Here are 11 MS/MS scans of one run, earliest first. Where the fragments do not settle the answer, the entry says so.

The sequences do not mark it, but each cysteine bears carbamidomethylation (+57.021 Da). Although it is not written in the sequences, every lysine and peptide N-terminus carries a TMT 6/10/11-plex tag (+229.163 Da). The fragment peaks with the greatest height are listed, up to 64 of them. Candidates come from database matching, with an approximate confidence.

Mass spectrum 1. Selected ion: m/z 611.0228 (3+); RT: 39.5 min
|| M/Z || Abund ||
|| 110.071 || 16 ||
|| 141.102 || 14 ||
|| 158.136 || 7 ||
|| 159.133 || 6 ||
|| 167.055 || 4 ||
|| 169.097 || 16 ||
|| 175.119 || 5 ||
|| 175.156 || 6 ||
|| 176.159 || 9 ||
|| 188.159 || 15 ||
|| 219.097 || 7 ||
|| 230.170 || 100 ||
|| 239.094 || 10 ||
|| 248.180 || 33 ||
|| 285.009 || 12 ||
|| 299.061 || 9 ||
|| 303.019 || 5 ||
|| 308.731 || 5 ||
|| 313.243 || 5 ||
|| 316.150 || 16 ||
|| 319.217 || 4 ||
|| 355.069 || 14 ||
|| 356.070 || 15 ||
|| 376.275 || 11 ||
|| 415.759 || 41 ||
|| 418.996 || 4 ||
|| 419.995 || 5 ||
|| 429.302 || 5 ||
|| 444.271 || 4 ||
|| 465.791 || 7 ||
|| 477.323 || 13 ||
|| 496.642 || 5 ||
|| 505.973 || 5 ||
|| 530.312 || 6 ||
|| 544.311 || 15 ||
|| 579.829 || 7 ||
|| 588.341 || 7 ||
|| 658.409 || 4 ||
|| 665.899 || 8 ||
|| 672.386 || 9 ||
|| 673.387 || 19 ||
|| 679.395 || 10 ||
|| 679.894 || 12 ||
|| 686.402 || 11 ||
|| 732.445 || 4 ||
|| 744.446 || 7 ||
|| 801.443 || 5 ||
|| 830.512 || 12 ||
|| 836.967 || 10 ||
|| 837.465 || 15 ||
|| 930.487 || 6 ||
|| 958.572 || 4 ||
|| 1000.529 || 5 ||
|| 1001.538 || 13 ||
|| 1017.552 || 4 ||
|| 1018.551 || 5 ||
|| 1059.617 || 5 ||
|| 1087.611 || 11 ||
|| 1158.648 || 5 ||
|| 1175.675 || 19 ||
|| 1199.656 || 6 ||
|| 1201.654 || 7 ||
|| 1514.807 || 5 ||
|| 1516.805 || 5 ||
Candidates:
1. GKADGAEAKPAE - very high
Fragment assignments: 230.170 tag ion | 415.759 b4^2 | 316.150 y3 | 544.311 b7^2 | 1001.538 y8 | 830.512 b4 | 1087.611 b7 | 579.829 b8^2 | 744.446 y5 | 219.097 y2 | 1059.617 a7 | 1158.648 b8 | 444.271 b5^2 | 958.572 b6

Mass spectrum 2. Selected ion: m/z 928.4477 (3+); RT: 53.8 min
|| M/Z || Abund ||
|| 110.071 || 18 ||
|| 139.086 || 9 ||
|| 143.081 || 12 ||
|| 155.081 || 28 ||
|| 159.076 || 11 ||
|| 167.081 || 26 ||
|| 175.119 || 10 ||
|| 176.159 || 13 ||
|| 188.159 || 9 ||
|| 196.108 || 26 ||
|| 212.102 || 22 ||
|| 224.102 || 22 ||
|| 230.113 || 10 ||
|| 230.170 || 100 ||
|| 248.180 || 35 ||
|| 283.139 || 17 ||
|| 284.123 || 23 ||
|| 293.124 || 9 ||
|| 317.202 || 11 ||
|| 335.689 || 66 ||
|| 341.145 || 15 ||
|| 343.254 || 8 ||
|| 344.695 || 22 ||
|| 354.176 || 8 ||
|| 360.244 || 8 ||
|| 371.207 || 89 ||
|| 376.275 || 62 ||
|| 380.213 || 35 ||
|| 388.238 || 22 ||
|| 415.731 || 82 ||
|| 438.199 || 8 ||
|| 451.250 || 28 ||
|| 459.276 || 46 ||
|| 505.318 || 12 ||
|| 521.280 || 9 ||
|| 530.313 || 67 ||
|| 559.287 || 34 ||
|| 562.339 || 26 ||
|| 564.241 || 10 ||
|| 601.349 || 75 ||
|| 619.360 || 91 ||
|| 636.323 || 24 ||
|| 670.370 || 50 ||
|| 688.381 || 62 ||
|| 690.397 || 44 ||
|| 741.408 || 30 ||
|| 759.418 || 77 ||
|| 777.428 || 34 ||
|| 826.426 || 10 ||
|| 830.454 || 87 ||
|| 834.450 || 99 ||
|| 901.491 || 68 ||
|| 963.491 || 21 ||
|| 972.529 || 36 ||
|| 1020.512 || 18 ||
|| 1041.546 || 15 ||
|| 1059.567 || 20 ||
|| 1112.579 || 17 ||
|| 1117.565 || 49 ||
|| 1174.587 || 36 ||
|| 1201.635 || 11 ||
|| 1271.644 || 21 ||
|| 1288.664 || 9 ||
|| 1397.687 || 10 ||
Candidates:
1. SAAAASAAAASAASGS[Phospho]PGPGEGSAGGEK - high
2. SAAAASAAAASAAS[Phospho]GSPGPGEGSAGGEK - very low
The fragments leave the site open.
Fragment assignments, taking the likeliest candidate: 230.170 tag ion | 834.450 y7 | 619.360 y4 | 830.454 b8 | 759.418 b7 | 601.349 b5 | 901.491 b9 | 530.313 b4 | 688.381 b6 | 376.275 y1 | 670.370 b6-18 | 1117.565 y10 | 459.276 b3 | 690.397 y5 | 1174.587 y11 | 972.529 b10 | 380.213 y6-18^2 | 777.428 y6 | 559.287 y10^2 | 741.408 b7-18 | 155.081 int PG | 562.339 y3 | 636.323 y12^2 | 284.123 int PGE | 388.238 b2 | 212.102 int GPG | 963.491 y8 | 1271.644 y12 | 1059.567 b11 | 1020.512 y9 | 1112.579 b12-18 | 341.145 int GPGE | 1041.546 b11-18 | 143.081 int AA | 505.318 y2 | 159.076 int AS | 1201.635 b13 | 317.202 b1 | 1397.687 y14-98 | 230.113 int AAS | 1288.664 b14 | 438.199 int PGPGE | 360.244 a2

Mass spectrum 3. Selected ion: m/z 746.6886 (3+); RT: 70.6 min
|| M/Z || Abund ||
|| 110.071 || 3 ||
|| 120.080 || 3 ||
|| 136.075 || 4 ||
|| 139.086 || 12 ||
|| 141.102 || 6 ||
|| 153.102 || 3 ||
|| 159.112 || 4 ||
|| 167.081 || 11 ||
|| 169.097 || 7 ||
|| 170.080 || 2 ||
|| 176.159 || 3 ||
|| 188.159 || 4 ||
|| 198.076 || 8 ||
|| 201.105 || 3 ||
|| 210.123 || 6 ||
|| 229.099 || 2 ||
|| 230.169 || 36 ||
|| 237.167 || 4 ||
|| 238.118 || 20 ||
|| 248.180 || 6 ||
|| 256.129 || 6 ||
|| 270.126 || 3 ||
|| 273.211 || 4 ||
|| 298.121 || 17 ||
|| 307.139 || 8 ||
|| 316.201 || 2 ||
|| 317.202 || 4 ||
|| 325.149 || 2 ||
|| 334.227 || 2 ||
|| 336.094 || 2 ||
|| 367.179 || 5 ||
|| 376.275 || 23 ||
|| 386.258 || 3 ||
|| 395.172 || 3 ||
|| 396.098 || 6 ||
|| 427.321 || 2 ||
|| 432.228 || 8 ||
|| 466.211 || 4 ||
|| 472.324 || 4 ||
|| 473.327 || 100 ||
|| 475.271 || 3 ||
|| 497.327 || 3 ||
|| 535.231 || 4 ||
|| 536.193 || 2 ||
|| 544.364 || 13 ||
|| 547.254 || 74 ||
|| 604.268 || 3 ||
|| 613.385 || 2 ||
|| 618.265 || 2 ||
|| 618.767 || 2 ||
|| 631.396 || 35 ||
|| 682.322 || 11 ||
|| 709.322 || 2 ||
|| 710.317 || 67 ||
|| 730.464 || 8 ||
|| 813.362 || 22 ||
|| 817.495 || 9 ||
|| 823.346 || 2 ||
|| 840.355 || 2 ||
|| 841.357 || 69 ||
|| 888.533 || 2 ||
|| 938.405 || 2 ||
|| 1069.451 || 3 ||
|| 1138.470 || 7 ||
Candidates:
1. SDDYMPM[Oxidation]S[Phospho]PASVSAPK via the M+1 peak - high
2. SDDYMPMS[Phospho]P[Oxidation]ASVSAPK via the M+1 peak - very low
The fragments leave the site open.
Fragment assignments, taking the likeliest candidate: 473.327 y2 | 547.254 b3 | 841.357 b5 | 710.317 b4 | 230.169 tag ion | 631.396 y4 | 376.275 y1 | 813.362 a5 | 238.118 int PAS-18 | 544.364 y3 | 682.322 a4 | 817.495 y6 | 432.228 b2 | 730.464 y5 | 169.097 int PA | 141.102 int PA-28 | 256.129 int PAS | 317.202 b1 | 136.075 imm. Y | 237.167 y2^2 | 201.105 int MP-28 | 938.405 b6 | 888.533 y7 | 316.201 y4^2 | 229.099 int MP | 613.385 y4-18 | 823.346 b5-18 | 336.094 int S[Phospho]PA

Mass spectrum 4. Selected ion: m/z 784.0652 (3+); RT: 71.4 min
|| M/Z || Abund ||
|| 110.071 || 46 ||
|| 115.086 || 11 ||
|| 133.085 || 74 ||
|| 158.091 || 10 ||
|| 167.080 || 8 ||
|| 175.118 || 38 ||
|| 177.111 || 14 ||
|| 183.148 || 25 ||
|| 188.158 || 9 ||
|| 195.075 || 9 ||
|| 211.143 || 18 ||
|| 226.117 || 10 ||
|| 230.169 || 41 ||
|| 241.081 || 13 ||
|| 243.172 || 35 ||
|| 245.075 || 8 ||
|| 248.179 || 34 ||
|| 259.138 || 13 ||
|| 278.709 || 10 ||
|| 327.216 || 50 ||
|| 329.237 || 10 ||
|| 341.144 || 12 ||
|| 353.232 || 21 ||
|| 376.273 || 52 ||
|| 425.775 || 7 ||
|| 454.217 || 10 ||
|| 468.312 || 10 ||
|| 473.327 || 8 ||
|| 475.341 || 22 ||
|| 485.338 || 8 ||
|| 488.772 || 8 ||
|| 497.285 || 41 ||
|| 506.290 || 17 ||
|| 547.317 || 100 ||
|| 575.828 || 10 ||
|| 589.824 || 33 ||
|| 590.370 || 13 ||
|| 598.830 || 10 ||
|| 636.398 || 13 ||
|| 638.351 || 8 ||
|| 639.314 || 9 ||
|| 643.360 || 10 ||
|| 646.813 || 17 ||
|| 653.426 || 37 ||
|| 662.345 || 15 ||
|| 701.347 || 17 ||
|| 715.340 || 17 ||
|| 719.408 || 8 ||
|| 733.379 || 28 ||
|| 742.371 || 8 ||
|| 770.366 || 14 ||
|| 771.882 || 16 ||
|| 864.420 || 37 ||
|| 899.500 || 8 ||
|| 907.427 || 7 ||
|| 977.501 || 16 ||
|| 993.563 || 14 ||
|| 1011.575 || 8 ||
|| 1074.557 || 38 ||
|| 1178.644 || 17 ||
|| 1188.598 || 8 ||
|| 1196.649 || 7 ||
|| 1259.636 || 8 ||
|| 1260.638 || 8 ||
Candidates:
1. VRVS[Phospho]PQDANPLMANGTLTR via the M+1 peak - moderate
Fragment assignments: 547.317 y5 | 327.216 b4-98^2 | 497.285 b7-98^2 | 230.169 tag ion | 175.118 y1 | 653.426 b4-98 | 243.172 b2^2 | 589.824 b9-98^2 | 1178.644 b9-98 | 993.563 b7-98 | 259.138 y2-17 | 341.144 int PQD | 468.312 b2-17 | 158.091 y1-17 | 329.237 b1 | 638.351 b10-98^2 | 485.338 b2 | 742.371 y14-18^2

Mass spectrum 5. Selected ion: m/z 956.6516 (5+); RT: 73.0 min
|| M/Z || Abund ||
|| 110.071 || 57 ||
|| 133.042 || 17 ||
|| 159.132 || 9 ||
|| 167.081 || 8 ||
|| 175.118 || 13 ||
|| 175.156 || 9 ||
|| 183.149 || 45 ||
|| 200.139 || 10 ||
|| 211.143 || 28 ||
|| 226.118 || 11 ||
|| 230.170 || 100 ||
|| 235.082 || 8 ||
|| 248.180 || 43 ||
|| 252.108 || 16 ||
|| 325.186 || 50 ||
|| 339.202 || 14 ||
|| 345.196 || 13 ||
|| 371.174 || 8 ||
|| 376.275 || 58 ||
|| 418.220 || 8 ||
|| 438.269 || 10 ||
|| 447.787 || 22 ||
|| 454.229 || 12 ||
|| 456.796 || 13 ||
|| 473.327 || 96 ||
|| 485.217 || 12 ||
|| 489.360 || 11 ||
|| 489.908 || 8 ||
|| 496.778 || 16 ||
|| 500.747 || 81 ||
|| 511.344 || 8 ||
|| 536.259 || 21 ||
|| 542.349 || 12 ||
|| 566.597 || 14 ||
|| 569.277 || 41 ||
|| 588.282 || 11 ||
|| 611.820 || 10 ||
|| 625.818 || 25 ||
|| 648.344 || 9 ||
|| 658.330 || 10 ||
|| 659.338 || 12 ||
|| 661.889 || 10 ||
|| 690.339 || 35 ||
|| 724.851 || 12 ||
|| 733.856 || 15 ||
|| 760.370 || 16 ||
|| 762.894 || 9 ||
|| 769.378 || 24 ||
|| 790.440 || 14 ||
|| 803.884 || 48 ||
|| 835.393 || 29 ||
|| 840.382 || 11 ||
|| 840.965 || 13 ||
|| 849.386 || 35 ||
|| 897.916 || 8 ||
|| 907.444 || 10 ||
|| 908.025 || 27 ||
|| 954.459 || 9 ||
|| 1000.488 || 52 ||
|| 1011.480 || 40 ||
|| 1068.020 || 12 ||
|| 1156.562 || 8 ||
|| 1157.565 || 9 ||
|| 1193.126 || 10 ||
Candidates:
1. DREGPTDHLESACPLNLPLQNNHTAADM[Oxidation]YLS[Phospho]PVRS[Phospho]PK via the M+1 peak - very low
2. DREGPTDHLESACPLNLPLQNNHT[Phospho]AADM[Oxidation]YLSPVRS[Phospho]PK via the M+1 peak - very low
3. DREGPTDHLESACPLNLPLQNNHTAADM[Oxidation]Y[Phospho]LSPVRS[Phospho]PK via the M+1 peak - very low
The fragments leave the site open.
Fragment assignments, taking the likeliest candidate: 230.170 tag ion | 473.327 y2 | 500.747 b7^2 | 376.275 y1 | 110.071 imm. H | 1000.488 b7 | 325.186 int PLN | 183.149 int PL-28 | 569.277 b8^2 | 1011.480 b16^2 | 690.339 b10^2 | 849.386 b13^2 | 211.143 int PL | 625.818 b9^2 | 769.378 b12^2 | 447.787 y6-98^2 | 133.042 imm. C(cam) | 252.108 int NH | 496.778 y6^2 | 760.370 b12-18^2 | 733.856 b11^2 | 566.597 b13^3 | 339.202 int PLQ | 345.196 b1 | 542.349 y3-98 | 1068.020 b17^2 | 724.851 b11-18^2 | 485.217 int CPLN | 840.382 b13-18^2 | 438.269 int PLNL | 954.459 b15^2 | 371.174 int CPL | 897.916 b14^2

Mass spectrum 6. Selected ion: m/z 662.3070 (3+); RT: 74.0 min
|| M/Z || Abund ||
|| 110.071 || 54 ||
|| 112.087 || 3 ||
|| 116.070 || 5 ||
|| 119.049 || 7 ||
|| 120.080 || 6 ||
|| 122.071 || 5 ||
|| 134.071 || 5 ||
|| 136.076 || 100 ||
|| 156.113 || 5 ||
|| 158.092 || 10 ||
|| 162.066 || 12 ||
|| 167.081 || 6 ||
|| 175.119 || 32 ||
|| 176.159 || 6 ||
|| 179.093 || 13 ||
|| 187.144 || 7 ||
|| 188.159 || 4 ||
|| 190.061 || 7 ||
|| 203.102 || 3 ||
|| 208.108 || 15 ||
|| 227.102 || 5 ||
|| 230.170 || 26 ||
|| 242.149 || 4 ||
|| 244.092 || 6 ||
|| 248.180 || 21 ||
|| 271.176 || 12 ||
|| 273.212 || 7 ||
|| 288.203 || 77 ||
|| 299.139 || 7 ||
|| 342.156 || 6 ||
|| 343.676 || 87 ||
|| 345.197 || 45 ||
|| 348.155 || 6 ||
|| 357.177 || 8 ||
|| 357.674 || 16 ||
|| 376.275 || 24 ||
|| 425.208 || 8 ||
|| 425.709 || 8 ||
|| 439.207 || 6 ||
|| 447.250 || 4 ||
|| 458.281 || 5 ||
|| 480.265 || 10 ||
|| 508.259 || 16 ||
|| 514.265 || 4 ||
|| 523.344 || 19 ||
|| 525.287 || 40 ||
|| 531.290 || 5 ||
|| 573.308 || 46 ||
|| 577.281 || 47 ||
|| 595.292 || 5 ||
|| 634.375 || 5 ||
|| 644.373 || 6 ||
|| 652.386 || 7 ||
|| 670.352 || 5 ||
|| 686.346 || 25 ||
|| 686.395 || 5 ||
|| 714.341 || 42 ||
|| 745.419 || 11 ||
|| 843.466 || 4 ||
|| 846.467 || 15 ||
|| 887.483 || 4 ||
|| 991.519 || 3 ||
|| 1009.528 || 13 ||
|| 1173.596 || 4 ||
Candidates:
1. DYS[Phospho]HYYTTIQDLR via the M+1 peak - high
Fragment assignments: 136.076 imm. Y | 288.203 y2 | 110.071 imm. H | 577.281 b3-98 | 345.197 b1 | 714.341 b4-98 | 175.119 y1 | 230.170 tag ion | 508.259 b2 | 357.674 b4-98^2 | 846.467 y7 | 1009.528 y8 | 271.176 y2-17 | 745.419 y6 | 480.265 a2 | 158.092 y1-17 | 357.177 int IQD | 644.373 y5 | 244.092 int QD | 439.207 b5-98^2 | 531.290 y4 | 242.149 int IQ | 514.265 y4-17 | 991.519 y8-18 | 203.102 int TT | 112.087 imm. R-17

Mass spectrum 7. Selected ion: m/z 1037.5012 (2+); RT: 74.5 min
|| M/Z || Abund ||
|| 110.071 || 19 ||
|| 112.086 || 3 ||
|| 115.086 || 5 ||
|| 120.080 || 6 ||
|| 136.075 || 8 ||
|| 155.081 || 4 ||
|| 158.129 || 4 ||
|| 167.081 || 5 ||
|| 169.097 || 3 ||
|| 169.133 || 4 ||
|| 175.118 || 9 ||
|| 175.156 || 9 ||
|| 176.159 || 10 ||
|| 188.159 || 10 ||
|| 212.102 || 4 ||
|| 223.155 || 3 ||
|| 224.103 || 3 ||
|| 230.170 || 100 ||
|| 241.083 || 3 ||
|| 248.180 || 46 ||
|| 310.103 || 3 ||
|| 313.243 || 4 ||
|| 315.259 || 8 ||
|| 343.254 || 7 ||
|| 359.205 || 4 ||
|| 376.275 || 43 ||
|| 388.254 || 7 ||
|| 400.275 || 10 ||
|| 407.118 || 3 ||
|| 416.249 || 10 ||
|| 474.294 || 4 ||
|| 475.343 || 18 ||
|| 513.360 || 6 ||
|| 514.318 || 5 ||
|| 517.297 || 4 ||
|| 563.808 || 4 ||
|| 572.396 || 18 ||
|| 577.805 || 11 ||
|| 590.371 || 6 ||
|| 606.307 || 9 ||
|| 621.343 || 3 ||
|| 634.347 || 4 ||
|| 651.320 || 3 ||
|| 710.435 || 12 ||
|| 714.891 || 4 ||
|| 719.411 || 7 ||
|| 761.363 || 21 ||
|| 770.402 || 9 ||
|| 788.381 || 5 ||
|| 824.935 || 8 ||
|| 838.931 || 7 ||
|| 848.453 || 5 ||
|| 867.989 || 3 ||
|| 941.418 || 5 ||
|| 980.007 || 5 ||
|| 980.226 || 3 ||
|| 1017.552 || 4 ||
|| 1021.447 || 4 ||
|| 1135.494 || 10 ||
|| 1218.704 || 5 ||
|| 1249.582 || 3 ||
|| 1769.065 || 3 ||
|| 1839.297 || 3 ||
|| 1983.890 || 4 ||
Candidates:
1. WTEDMEGGISS[Phospho]PVK - moderate
2. WTEDMEGGIS[Phospho]SPVK - very low
The fragments leave the site open.
Fragment assignments, taking the likeliest candidate: 230.170 tag ion | 376.275 y1 | 761.363 b4 | 572.396 y3 | 475.343 y2 | 1135.494 b8 | 416.249 b1 | 388.254 a1 | 1021.447 b6 | 517.297 b2

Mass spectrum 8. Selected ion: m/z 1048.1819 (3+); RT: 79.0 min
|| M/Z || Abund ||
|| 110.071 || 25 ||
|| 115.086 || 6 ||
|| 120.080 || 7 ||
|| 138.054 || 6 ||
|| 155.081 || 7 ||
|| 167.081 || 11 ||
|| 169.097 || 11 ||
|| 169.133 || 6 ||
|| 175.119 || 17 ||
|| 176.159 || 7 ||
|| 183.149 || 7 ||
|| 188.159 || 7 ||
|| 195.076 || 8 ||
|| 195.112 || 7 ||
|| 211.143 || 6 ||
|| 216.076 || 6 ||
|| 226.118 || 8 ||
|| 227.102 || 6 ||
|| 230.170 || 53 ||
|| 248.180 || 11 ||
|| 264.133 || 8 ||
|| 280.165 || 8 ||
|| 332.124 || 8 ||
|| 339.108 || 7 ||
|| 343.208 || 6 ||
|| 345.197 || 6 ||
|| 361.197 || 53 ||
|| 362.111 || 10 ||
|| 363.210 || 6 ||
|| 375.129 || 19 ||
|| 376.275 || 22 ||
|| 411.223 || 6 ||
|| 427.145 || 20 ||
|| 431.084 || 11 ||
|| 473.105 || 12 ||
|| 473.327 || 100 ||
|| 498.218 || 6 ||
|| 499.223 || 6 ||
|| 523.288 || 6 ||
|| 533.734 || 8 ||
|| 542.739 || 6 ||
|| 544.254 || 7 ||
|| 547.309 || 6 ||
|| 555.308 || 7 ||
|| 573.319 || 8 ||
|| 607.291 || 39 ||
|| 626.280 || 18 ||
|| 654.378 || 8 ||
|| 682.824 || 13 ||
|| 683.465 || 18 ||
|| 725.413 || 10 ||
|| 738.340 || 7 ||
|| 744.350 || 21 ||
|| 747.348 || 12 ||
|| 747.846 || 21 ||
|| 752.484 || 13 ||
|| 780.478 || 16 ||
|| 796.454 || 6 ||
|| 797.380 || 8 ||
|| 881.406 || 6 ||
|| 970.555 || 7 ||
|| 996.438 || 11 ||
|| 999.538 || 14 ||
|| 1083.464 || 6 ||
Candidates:
1. DFDHHDSPALEVFTEQPPS[Phospho]PLPK via the M+1 peak - high
Fragment assignments: 473.327 y2 | 230.170 tag ion | 607.291 b3 | 110.071 imm. H | 376.275 y1 | 747.846 b11^2 isotope | 744.350 b4 | 683.465 y4 | 626.280 b9^2 | 682.824 b10^2 | 752.484 y5-98 | 747.348 b11^2 | 996.438 b6 | 362.111 int PPS[Phospho] | 738.340 b11-18^2 | 120.080 imm. F | 411.223 int PALE | 345.197 b1 | 881.406 b5 | 1083.464 b7

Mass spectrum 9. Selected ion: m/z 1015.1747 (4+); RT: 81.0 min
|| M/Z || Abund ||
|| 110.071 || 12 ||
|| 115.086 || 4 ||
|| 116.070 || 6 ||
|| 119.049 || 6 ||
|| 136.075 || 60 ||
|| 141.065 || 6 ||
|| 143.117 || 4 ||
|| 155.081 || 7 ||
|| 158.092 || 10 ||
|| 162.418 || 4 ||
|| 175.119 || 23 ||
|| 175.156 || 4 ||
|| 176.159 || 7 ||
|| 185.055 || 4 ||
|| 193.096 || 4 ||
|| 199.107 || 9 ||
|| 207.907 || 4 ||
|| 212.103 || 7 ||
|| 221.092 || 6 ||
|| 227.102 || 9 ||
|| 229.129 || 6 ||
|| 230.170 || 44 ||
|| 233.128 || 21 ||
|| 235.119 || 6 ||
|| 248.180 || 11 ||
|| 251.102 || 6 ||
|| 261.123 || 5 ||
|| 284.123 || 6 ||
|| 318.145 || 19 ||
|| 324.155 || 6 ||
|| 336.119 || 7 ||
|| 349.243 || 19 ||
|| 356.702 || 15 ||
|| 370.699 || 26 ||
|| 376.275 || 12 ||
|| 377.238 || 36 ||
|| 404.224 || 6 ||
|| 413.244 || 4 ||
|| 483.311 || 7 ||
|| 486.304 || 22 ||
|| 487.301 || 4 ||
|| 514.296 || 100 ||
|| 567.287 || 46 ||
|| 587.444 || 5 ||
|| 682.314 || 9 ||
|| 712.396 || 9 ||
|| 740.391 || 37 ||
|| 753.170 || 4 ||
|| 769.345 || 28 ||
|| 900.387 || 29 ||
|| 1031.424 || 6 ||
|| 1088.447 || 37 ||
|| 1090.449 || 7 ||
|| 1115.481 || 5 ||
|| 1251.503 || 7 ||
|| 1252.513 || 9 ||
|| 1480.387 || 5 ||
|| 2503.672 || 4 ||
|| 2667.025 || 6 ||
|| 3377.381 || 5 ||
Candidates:
1. FHPEPYGLEDDQRS[Phospho]M[Oxidation]GYDDLDYGMMSDYGTAR via the M+1 peak - low
2. FHPEPYGLEDDQRSM[Oxidation]GY[Phospho]DDLDYGMMSDYGTAR via the M+1 peak - very low
3. FHPEPY[Phospho]GLEDDQRSM[Oxidation]GYDDLDYGMMSDYGTAR via the M+1 peak - very low
The fragments leave the site open.
Fragment assignments, taking the likeliest candidate: 514.296 b2 | 136.075 imm. Y | 567.287 y5 | 230.170 tag ion | 740.391 b4 | 1088.447 y10 | 377.238 b1 | 900.387 y8 | 769.345 y7 | 370.699 b4^2 | 175.119 y1 | 486.304 a2 | 233.128 int PY-28 | 318.145 int PYG | 349.243 a1 | 110.071 imm. H | 158.092 y1-17 | 712.396 a4 | 682.314 y6 | 227.102 int PE | 199.107 int PE-28 | 1252.513 y11 isotope | 336.119 int GYD | 1251.503 y11 | 324.155 int PEP | 235.119 int HP | 404.224 y4 | 229.129 y2-17 | 1031.424 y9 | 221.092 int YG | 261.123 int PY | 193.096 int YG-28

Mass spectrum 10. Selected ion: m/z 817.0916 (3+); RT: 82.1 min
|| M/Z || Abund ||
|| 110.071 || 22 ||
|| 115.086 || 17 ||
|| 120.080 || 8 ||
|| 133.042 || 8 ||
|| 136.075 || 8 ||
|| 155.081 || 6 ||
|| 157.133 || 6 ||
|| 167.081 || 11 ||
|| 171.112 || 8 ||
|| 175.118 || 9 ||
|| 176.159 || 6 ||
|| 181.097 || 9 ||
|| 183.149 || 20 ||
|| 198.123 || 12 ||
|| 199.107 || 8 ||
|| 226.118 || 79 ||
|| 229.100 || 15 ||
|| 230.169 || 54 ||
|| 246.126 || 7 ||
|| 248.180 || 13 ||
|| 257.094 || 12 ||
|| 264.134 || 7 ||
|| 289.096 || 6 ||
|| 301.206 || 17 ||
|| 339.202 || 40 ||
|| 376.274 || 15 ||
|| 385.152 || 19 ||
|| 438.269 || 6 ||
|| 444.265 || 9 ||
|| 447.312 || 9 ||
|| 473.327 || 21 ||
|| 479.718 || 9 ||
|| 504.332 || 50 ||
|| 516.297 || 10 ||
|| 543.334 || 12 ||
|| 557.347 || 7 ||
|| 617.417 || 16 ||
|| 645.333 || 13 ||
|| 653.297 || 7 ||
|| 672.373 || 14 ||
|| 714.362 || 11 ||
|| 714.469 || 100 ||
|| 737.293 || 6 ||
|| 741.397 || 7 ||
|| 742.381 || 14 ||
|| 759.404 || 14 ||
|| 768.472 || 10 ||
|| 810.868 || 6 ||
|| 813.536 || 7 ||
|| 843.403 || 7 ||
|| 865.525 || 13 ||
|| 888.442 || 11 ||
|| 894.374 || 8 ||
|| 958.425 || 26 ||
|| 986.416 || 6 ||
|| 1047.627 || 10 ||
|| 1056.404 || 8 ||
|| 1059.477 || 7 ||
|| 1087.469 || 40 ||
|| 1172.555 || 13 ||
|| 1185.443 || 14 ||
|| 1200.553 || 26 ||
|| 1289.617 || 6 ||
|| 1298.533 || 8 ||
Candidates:
1. ALEESESSQLIS[Phospho]PPLAQAIR via the M+1 peak - moderate
2. ALEESES[Phospho]SQLISPPLAQAIR via the M+1 peak - very low
The fragments leave the site open.
Fragment assignments, taking the likeliest candidate: 230.169 tag ion | 301.206 b1 | 672.373 b4 | 759.404 b5 | 1172.555 b9-18 | 865.525 y8 | 543.334 b3 | 888.442 b6 | 1047.627 y10-98 | 768.472 y7 | 175.118 y1 | 741.397 b5-18

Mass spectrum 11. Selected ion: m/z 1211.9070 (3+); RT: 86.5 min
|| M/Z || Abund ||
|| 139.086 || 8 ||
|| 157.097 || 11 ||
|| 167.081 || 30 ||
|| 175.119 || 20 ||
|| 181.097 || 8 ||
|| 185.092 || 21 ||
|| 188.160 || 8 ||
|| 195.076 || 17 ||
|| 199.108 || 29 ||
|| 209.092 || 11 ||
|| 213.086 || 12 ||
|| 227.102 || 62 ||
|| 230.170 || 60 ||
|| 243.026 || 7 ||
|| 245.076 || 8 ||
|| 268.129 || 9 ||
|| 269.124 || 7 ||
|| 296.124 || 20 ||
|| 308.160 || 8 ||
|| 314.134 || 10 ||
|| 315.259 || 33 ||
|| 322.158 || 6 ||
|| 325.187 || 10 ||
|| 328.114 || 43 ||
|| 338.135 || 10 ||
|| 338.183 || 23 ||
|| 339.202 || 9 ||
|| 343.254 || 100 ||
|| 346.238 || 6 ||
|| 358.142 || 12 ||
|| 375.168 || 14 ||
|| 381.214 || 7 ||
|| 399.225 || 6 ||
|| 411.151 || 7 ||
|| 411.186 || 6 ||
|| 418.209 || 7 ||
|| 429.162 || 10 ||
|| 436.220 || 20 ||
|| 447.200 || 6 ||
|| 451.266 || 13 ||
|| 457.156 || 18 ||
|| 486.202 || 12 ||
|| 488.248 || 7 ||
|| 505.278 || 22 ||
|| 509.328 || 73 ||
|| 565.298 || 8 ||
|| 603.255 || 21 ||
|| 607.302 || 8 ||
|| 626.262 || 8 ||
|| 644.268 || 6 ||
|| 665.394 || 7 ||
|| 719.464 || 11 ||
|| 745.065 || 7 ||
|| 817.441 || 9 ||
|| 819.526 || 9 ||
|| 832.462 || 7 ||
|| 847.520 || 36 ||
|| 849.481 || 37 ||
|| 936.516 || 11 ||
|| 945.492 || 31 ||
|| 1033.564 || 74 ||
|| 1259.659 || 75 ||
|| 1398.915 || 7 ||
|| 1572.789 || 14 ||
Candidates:
1. IPS[Phospho]PLQPEM[Oxidation]QGTPDDEPSEPEPSPSTLIYR via the M+1 peak - high
Fragment assignments: 343.254 b1 | 1259.659 y11 | 1033.564 y9 | 509.328 b3-98 | 227.102 int PE | 230.170 tag ion | 328.114 int PDD | 849.481 y7 | 847.520 b6-98 | 315.259 a1 | 945.492 b6 | 167.081 int PS-18 | 199.108 int TP | 338.183 y2 | 185.092 int PS | 603.255 int PS[Phospho]PLQ | 296.124 int TPD-18 | 175.119 y1 | 457.156 int PDDE | 1572.789 y14 | 451.266 y3 | 213.086 int PD | 719.464 b5-98 | 936.516 y8 | 157.097 int PS-28 | 209.092 int PE-18 | 314.134 int TPD | 429.162 int TPDD | 339.202 int PLQ | 817.441 b5 | 607.302 b3 | 181.097 int TP-18 | 245.076 int DE | 565.298 int PLQPE | 832.462 y7-17 | 665.394 y5 | 399.225 int PSTL | 411.186 int PSEP

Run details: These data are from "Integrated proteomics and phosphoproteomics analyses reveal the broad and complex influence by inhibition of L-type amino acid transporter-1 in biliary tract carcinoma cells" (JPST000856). Species: Homo sapiens. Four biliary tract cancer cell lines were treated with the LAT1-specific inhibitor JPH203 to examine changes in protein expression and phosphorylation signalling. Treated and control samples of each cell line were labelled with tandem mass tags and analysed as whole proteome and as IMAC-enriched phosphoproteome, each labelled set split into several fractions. The enzyme used for digestion was trypsin. The instrument in this experiment was Q Exactive.